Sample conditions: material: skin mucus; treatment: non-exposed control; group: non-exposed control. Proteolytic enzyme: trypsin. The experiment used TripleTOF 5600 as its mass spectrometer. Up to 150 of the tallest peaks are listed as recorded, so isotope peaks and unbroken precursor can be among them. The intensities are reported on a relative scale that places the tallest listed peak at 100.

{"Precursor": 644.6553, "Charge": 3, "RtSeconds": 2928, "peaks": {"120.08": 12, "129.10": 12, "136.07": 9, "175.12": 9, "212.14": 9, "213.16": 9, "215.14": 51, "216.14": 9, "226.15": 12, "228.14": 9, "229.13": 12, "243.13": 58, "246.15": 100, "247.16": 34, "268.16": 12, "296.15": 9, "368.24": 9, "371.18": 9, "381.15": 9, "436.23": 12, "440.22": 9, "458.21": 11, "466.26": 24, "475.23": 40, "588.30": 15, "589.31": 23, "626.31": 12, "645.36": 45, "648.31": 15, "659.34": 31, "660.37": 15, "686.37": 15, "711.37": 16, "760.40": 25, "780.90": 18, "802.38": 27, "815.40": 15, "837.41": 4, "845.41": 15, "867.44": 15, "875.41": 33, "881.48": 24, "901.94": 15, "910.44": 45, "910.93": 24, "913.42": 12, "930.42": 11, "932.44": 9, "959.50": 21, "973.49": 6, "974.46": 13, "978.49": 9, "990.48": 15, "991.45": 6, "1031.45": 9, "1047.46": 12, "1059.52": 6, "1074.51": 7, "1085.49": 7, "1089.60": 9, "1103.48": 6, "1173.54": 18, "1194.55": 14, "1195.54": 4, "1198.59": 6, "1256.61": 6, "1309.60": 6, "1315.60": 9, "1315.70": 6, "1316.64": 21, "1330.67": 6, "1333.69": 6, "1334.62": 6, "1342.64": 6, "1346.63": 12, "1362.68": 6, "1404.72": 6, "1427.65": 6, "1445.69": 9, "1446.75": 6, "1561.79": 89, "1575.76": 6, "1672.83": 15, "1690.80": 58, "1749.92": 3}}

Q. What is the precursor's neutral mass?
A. M = (m/z − 1.00728) × 3 = 1930.944 Da.

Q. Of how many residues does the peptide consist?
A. 17 residues in total.

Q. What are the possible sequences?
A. IEEPLRFGDDTALNDAR (99%)

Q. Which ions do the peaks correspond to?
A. immonium F (120.08) | y1 (175.12) | a2 (215.14) | y2-NH3 (229.13) | b2 (243.13) | y2 (246.15) | y2 iso1 (247.16) | y4 (475.23) | y5 (588.30) | y6 (659.34) | y7 (760.40) | y14²⁺ (780.90) | y15²⁺ (845.41) | y8 (875.41) | y10 (1047.46) | y11 (1194.55) | y13-H2O (1445.69)

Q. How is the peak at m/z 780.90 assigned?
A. m/z 780.90 is assigned as y14²⁺, that is, the last 14 residues (PLRFGDDTALNDAR), charge 2+.

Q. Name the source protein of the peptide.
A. Vitelline membrane outer layer 1 homolog b (A0A8C1NV29), residues 194 to 210; the same sequence is also encoded elsewhere (other genes: 3).

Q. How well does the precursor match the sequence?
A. Compared with the calculated m/z (644.6534), the error amounts to +2.9 ppm.